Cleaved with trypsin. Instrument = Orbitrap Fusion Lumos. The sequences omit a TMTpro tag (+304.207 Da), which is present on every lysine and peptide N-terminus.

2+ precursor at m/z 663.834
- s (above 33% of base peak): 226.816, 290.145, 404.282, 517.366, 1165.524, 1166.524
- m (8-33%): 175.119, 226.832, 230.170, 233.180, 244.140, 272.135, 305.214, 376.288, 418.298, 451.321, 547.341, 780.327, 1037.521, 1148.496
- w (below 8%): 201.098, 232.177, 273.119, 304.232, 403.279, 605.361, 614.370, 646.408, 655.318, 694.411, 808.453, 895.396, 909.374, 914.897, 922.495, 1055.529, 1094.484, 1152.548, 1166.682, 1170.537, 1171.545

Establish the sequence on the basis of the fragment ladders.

The precursor ion (m/z 663.834, charge 2+) has a neutral mass of 1325.653 Da.

y ladder, read from the C-terminal end, beginning with water plus a proton (19.018):
y1 175.119: +156.101 = R
y2 290.145: +115.026 = possibly D
y(n) 780.327: +490.182 = a gap (residues unknown)
y(n) 909.374: +129.047 = E
MH+ exceeds the last y ion by 417.29, corresponding to L/I with the terminal +304.21

Starting from a proton (1.007), the b series reads from the N-terminus:
b1 418.298: +417.291 = L/I with the terminal +304.21
b2 547.341: +129.043 = E
b3 694.411: +147.070 = F
b4 808.453: +114.042 = N
b5 922.495: +114.042 = N
b6 1037.521: +115.026 = D
b7 1152.548: +115.027 = possibly D
MH+ less water exceeds the last b ion by 156.10, corresponding to R

Together the steps give LEFNND[115.027]R, with each open stretch written as its mass. L is written for L/I.

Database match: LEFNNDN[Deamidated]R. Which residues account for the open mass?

115.027 Da is N[Deamidated], whose residues add up to 115.027.
The whole peptide comes to 1325.654 Da, against 1325.653 measured.

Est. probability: 99%
Fragment assignments: 175.119 is y1, 290.145 is y2, 780.327 is y6, 909.374 is y7, 418.298 is b1, 547.341 is b2, 694.411 is b3, 808.453 is b4, 922.495 is b5, 1037.521 is b6, 1152.548 is b7, 272.135 is y2-H2O, 273.119 is y2-NH3, 655.318 is parent-NH3²⁺, 305.214 is intact tag